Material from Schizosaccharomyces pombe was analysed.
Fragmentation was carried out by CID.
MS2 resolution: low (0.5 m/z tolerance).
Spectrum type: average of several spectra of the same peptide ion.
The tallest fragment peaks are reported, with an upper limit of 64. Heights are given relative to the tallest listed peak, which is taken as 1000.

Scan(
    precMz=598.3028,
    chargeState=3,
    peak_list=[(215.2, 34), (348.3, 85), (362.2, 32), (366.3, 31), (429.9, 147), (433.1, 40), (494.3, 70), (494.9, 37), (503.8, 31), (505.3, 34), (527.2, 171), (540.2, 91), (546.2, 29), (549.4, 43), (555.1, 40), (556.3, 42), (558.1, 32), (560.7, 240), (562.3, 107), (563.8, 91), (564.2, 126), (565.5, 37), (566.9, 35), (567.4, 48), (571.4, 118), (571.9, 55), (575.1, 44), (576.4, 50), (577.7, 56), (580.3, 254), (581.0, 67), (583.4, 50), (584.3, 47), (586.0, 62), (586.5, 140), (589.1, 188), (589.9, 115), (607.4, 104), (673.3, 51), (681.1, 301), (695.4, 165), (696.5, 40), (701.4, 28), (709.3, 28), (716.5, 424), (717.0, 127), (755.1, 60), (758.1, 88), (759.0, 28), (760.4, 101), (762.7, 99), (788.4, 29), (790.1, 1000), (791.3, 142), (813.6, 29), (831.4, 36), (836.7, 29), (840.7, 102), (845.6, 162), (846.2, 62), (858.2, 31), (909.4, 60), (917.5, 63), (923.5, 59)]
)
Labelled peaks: 695.4 y6; 348.3 y6++; 429.9 y7++; 494.3 y8++; 607.4 y10++; 681.1 y11++; 716.5 y12++; 790.1 y13++; 527.2 y13+++; 840.7 y14++; 560.7 y14+++; 215.2 b2; 362.2 b3; 433.1 b4; 580.3 b5; 562.3 b5-H2O; 696.5 y6 iso1
Top candidate: LTM[Oxidation]AFPEEYPTRPPK (0.99)
Modifications: oxidation on M3 | Molecular formula: C82H125N19O24S | Calculated monoisotopic mass: 1791.8866 Da | Intensity explained: 52% | From protein: SUMO-conjugating enzyme ubc9 (hus5, P40984) | Residues: 60-74